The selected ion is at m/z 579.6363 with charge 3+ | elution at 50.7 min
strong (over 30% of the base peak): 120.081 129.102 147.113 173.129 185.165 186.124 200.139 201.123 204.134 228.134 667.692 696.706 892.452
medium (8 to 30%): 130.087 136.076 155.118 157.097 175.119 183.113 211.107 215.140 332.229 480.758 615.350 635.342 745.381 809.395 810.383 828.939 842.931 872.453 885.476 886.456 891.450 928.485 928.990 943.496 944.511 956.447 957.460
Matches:
1. LEGKELEEYLEKEK - 60%
Measured neutral mass: 1735.887 Da
What each peak is:
y(1)-H2O	129.102
y(1)-NH3	130.087
immonium Y	136.076
y(1)	147.113
a(2)	215.140

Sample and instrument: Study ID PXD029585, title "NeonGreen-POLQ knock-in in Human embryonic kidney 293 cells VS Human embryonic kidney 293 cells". Species: Homo sapiens. Experimental condition: strain: HEK-293T; material: nuclear extract; extract: mNeonGreen-Trap immunoprecipitation. The proteins had been digested by trypsin. Instrument: Orbitrap Exploris 480; fragmentation: HCD.